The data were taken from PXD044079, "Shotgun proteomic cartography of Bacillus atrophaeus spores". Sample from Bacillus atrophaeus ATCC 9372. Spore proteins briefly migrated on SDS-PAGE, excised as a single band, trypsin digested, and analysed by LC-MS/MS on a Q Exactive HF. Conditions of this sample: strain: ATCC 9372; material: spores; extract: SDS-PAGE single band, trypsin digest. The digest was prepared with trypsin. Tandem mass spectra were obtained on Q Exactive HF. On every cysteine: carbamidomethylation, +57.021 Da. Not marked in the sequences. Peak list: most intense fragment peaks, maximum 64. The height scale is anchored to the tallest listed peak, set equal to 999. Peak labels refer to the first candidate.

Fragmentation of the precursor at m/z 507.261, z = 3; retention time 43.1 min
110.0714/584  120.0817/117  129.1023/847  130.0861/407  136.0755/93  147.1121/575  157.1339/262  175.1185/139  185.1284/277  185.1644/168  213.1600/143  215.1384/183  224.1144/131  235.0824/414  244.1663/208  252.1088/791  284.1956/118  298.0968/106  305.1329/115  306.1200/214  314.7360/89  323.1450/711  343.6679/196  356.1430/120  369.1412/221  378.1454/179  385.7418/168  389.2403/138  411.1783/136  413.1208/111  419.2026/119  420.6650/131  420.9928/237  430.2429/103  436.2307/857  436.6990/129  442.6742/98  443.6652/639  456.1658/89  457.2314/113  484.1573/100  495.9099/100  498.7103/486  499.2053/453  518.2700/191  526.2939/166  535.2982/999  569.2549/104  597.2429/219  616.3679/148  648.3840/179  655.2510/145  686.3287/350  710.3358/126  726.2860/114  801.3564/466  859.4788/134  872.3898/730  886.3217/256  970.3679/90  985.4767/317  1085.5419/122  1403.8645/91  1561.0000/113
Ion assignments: 147.1121 (y1 +K), 389.2403 (y3 +LE), 526.2939 (y4 +H), 686.3287 (y5 +C), 343.6679 (y5++), 801.3564 (y6 +D), 872.3898 (y7 +A), 436.6990 (y7++), 985.4767 (y8 +L), 252.1088 (b2 +NH), 323.1450 (b3 +A), 436.2307 (b4 +I), 535.2982 (b5 +V), 648.3840 (b6 +L), 129.1023 (y1-H2O), 130.0861 (y1-NH3), 235.0824 (b2-NH3), 305.1329 (b3-H2O), 306.1200 (b3-NH3), 419.2026 (b4-NH3), 518.2700 (b5-NH3), 224.1144 (a2), 157.1339 (int(AI-CO)), 185.1284 (int(AI)), 185.1644 (int(IV-CO)), 213.1600 (int(IV)), 284.1956 (int(AIV)), 298.0968 (int(CH)), 411.1783 (int(CHL)), 413.1208 (int(DCH)), 484.1573 (int(ADCH)), 110.0714 (Imm-H)
Peptide matches:
* NHAIVLADCHLEK (99%)
Modified residues: only the fixed ones; Calculated mass: 1518.7613 Da; Share of listed intensity explained: 66%; Backbone bonds with an ion: 10 of 12; From protein: Malonate-semialdehyde dehydrogenase (iolA, A0ABN3Z6U2); Protein positions: 257-269; Protein's organism: Bacillus atrophaeus; Neutral mass: 1518.761 Da; Stretches of unproven order: N1-H2, L11-E12